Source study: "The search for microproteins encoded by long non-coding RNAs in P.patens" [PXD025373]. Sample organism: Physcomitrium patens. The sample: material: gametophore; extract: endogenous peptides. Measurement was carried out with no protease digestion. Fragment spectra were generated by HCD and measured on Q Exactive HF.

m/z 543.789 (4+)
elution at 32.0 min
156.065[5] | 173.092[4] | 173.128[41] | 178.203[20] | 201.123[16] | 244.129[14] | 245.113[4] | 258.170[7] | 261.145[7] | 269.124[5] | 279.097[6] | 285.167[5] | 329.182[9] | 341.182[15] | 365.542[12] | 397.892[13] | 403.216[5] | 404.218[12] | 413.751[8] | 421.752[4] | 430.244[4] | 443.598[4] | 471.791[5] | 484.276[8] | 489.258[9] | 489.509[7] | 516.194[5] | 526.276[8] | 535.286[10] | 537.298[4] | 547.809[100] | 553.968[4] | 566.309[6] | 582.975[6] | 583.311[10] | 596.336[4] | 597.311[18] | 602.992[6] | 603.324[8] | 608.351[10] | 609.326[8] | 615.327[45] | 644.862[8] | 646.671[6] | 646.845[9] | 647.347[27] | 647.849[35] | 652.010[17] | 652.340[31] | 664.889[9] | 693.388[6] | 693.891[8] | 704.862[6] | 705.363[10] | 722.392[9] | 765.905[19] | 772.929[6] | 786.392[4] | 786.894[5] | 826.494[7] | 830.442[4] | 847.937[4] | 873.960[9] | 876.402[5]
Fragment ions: 615.327 y17+++ | 173.128 a2 | 201.123 b2 | 608.351 y11++ | 583.311 y16+++ iso1 | 329.182 b3 | 873.960 y16++ | 664.889 y12++ | 261.145 y2 | 582.975 y16+++ | 772.929 y14++ | 516.194 internal PSDTD | 443.598 y12+++ | 421.752 y7++ | 830.442 y15++ | 553.968 y15+++
Peptide matches:
1) SIQPSDTDLGSKTPKEVKIE - fairly high, 90%
PTMs: none
Explained intensity: 25%
Observed mass: 2171.127 Da
Order not shown by the fragments: S1-I2, T7-D8, G10-T13, P14-K18, I19-E20